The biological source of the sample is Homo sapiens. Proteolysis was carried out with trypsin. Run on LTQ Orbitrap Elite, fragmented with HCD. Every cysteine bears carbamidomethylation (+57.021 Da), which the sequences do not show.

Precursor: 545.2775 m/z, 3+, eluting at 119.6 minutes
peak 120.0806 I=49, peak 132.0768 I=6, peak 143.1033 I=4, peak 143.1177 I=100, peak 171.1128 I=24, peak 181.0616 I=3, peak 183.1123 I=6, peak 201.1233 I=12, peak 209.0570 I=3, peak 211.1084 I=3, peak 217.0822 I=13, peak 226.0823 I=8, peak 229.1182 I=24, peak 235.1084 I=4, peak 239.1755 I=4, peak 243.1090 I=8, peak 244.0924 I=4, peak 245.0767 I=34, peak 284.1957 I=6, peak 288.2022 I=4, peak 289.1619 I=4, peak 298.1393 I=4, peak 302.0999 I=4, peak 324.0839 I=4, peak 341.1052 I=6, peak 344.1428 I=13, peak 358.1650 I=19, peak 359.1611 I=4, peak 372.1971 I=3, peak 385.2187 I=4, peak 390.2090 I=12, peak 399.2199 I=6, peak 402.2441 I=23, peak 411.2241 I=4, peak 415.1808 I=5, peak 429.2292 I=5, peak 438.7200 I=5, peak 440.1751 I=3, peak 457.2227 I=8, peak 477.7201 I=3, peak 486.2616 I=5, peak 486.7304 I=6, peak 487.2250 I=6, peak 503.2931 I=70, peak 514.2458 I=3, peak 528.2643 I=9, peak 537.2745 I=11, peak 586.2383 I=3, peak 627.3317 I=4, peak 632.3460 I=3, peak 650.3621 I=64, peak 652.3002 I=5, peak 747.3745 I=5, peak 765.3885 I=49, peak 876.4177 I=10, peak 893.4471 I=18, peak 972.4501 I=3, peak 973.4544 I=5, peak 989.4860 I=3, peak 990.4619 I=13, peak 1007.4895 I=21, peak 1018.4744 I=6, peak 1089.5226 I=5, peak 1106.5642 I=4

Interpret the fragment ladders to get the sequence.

For precursor m/z 545.2775 and charge 3+: neutral mass 1632.811 Da.

y ions in order from the C-terminus, measured from water plus a proton (19.018):
y2 288.2022: +269.1844 = a gap that could be L/I + R
y3 402.2441: +114.0419 = N
y4 503.2931: +101.0490 = T
y5 650.3621: +147.0690 = F
y6 765.3885: +115.0264 = D
y7 893.4471: +128.0586 = Q
y8 1007.4895: +114.0424 = N
y9 1106.5642: +99.0747 = V
End of the y ladder to MH+: 527.25 = a stretch of undetermined residues

b fragments, read from the N-terminus, starting with one proton (1.007):
b2 171.1128: +170.1055 = a gap that could be A + V, or G + L/I
b3 284.1957: +113.0829 = L/I
b4 399.2199: +115.0242 = D
b5 528.2643: +129.0444 = E
b6 627.3317: +99.0674 = V

The steps fix [170.1055]LDEVNQDFTN[269.1844], where a mass stands for residues that they leave open. Each L may be isoleucine.

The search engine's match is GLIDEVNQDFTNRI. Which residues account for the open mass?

170.1055: GL, 170.106 by calculation
269.1844: RI, 269.185 by calculation
Peptide mass: 1632.811 Da (calculated).

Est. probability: 0.99
Matched peaks: 288.2022 is y_2 | 402.2441 is y_3 | 503.2931 is y_4 | 650.3621 is y_5 | 765.3885 is y_6 | 893.4471 is y_7 | 1007.4895 is y_8 | 1106.5642 is y_9 | 171.1128 is b_2 | 284.1957 is b_3 | 399.2199 is b_4 | 528.2643 is b_5 | 627.3317 is b_6 | 385.2187 is y_3-NH3 | 486.2616 is y_4-NH3 | 632.3460 is y_5-H2O | 747.3745 is y_6-H2O | 876.4177 is y_7-NH3 | 989.4860 is y_8-H2O | 990.4619 is y_8-NH3 | 1089.5226 is y_9-NH3 | 143.1177 is a_2 | 201.1233 is internal ID-CO | 217.0822 is internal DE-CO | 229.1182 is internal ID | 243.1090 is internal NQ | 244.0924 is internal QD | 245.0767 is internal DE | 344.1428 is internal DEV | 372.1971 is internal TNR | 120.0806 is F immonium